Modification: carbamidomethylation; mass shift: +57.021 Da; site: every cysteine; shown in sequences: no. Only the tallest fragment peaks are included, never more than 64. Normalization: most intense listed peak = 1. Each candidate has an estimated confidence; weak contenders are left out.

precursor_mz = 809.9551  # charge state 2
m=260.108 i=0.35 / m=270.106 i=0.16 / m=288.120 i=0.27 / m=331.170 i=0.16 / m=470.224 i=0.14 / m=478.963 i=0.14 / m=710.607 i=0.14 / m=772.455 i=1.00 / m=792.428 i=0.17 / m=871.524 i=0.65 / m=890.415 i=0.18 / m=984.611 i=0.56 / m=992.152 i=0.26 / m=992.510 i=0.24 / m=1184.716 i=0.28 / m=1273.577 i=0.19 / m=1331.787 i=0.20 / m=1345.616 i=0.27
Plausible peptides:
#1 ADTFSLLVGDNLILK (fairly high, 90%)
Modifications: none
Calculated monoisotopic mass: 1617.8978 Da
Precursor mass error: -1.3 ppm
Cleavages seen: 5 of 14
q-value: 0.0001
Order not fixed by the main ion series: A1-T3, S5-L6, G9-K15
Fragment matches:
m=260.108 i=0.35 "unknown" / m=270.106 i=0.16 "b3-H2O" / m=288.120 i=0.27 "b3" / m=331.170 i=0.16 "unknown" / m=470.224 i=0.14 "unknown" / m=478.963 i=0.14 "unknown" / m=710.607 i=0.14 "unknown" / m=772.455 i=1.00 "y7" / m=792.428 i=0.17 "unknown" / m=871.524 i=0.65 "y8" / m=890.415 i=0.18 "unknown" / m=984.611 i=0.56 "y9" / m=992.152 i=0.26 "unknown" / m=992.510 i=0.24 "unknown" / m=1184.716 i=0.28 "y11" / m=1273.577 i=0.19 "unknown" / m=1331.787 i=0.20 "y12" / m=1345.616 i=0.27 "unknown"

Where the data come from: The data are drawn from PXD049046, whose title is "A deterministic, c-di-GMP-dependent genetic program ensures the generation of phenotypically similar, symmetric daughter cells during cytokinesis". Organism of origin: Myxococcus xanthus. Conditions of this sample: material: cells; treatment: biotin 100 µM and cephalexin 35 µg/ml; time: 4 h; medium: 1% CTT liquid medium; extract: streptavidin enrichment of biotinylated proteins, on-bead tryptic digest. Proteins were proteolysed with trypsin. MS instrument: Orbitrap Exploris 480 | fragmentation: HCD.